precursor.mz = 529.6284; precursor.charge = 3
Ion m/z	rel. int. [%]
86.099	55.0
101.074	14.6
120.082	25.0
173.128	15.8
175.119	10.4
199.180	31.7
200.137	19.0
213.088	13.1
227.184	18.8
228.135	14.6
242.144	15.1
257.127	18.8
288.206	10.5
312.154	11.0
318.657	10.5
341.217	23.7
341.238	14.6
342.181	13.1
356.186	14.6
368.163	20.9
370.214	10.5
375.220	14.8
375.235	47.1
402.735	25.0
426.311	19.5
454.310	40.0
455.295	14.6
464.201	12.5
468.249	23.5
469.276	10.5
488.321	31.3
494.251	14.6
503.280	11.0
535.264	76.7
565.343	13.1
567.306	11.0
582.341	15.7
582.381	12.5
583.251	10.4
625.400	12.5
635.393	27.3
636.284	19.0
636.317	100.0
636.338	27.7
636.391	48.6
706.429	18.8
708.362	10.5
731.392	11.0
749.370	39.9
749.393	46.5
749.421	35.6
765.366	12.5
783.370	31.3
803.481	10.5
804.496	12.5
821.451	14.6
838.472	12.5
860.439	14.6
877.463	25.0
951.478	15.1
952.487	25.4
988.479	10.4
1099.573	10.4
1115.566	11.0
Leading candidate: LLNIQQQLTC[Carbamidomethyl]SLR
Confidence: 99%
Elemental formula: C67H119N21O21S
Calculated mass: 1585.8610 Da
Bonds covered: 9 of 12
Protein: Cytospin-B (SPECC1, Q5M775)
Location: 484-496
Measured neutral mass: 1585.863 Da
Stretches of unproven order: L1-N3
Identified fragments:
y1: 175.119
y2: 288.206
y3: 375.235
y4: 535.264
y5: 636.317
y5++: 318.657
y6: 749.393
y7: 877.463
b3: 341.217
b4: 454.310
b7: 838.472
y6-H2O: 731.392
y7-NH3: 860.439
y8-NH3: 988.479
y8-H2O++: 494.251
y9-H2O: 1115.566
b5-NH3: 565.343
b7-NH3: 821.451
a2: 199.180
a4: 426.311
int LN: 228.135
int QQ: 257.127
int LNIQ: 469.276
imm. L/I: 86.099

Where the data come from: Species of origin: Homo sapiens. Shotgun proteome profiling of a human induced pluripotent stem cell line using a long monolithic silica C18 column without prefractionation. Replicate injections were measured to build a protein database; no experimental comparison is designed. Sample conditions: material: induced pluripotent stem cells; strain: 32R1-P32. Proteolysis was carried out with trypsin. Instrument: TripleTOF 5600.